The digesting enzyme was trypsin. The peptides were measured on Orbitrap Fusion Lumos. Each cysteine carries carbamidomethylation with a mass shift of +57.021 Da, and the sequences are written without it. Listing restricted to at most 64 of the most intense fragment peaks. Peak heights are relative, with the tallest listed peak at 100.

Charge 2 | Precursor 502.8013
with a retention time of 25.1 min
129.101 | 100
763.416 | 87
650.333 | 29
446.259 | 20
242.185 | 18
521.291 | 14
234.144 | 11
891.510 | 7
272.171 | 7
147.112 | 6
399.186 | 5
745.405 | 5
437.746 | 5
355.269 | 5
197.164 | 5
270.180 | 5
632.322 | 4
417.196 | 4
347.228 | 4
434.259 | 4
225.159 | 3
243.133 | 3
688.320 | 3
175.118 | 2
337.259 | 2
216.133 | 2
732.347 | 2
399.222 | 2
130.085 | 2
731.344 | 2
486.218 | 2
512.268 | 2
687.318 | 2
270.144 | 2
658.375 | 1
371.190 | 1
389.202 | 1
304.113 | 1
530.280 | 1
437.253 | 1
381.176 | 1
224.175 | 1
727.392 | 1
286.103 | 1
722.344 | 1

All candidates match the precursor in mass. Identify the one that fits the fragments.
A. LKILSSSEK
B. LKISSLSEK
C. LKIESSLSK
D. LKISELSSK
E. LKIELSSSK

C = LKIESSLSK. For the b and y ions, the match counts are 7 for A, 7 for B, 12 for C, 9 for D and 9 for E.

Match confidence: secure
Fragment ions: {"y1-18": 129.101, "y1-17": 130.085, "y1": 147.112, "y2-18": 216.133, "b2-18": 224.175, "b2-17": 225.159, "y2": 234.144, "b2": 242.185, "internal IE": 243.133, "internal ESS-18": 286.103, "internal ESS": 304.113, "b3-18": 337.259, "y3": 347.228, "b3": 355.269, "internal IESS": 417.196, "y4": 434.259, "y8-18^2+": 437.253, "y8-17^2+": 437.746, "y8^2+": 446.259, "y5": 521.291, "y6-18": 632.322, "y6": 650.333, "b6": 658.375, "y7-18": 745.405, "y7": 763.416, "y8": 891.510}